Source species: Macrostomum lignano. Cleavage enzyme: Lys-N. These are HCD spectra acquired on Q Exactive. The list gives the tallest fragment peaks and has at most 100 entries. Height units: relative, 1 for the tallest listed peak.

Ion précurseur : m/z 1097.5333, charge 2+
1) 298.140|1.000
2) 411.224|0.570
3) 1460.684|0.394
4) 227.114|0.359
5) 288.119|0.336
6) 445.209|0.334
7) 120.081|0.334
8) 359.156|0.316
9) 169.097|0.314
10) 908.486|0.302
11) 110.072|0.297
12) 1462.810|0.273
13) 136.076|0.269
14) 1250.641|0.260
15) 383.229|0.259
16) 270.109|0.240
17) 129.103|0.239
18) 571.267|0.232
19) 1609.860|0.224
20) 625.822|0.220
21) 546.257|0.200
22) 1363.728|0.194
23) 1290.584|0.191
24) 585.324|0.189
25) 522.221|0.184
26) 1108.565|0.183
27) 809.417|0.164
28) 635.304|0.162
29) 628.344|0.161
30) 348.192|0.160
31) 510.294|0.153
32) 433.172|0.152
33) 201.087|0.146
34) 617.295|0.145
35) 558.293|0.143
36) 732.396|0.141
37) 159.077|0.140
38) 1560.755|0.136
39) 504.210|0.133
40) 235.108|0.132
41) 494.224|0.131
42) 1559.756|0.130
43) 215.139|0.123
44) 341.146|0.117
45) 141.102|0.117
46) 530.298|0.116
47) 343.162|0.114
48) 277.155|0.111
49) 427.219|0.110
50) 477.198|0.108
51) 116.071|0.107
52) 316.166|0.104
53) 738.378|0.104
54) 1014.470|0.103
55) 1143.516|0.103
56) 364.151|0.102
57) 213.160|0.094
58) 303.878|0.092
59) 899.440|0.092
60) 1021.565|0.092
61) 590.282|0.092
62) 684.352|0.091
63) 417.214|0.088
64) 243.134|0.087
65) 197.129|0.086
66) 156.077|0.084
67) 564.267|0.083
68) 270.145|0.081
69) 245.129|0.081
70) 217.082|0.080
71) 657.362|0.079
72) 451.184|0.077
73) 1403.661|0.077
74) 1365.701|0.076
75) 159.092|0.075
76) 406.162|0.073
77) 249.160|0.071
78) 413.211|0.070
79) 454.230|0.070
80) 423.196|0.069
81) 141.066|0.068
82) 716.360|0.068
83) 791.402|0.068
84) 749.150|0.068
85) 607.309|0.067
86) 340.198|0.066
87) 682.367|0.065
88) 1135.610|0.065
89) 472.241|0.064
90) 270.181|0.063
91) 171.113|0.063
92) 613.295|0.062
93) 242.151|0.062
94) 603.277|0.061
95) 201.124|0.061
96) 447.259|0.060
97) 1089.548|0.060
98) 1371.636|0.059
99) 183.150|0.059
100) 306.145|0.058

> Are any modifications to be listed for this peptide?
Yes. Modification list: carbamidomethylation on C16.

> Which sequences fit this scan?
  ASEAYLVGLFEDTNLC(cam)AIHA (prob. 99%)

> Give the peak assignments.
- 1460.68: y13
- 227.11: y2
- 288.12: b3
- 120.08: immonium F
- 359.16: b4
- 110.07: immonium H
- 136.08: immonium Y
- 270.11: b3-H2O
- 571.27: y5
- 1290.58: y11
- 522.22: b5
- 635.30: b6
- 348.19: AYL internal
- 617.30: b6-H2O
- 159.08: b2
- 1560.76: y14 13C
- 504.21: b5-H2O
- 494.22: a5
- 1559.76: y14
- 341.15: b4-H2O
- 1014.47: y9
- 1143.52: y10
- 364.15: EAY internal
- 899.44: y8
- 684.35: y6
- 451.18: SEAY internal
- 1403.66: y12
- 141.07: b2-H2O
- 716.36: b7-H2O
- 791.40: b8
- 607.31: a6
- 340.20: y3
- 270.18: LVG internal
- 447.26: AYLV internal

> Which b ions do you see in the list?
b2, b3, b4, b5, b6 and b8.

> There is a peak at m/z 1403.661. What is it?
The annotation at m/z 1403.661 is y12, which stands for the last 12 residues (LFEDTNLCAIHA), charge 1+.

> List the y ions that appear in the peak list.
y2, y3, y5, y6, y8, y9, y10, y11, y12, y13 and y14.

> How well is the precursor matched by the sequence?
Calc. m/z 1097.5279, error +4.9 ppm.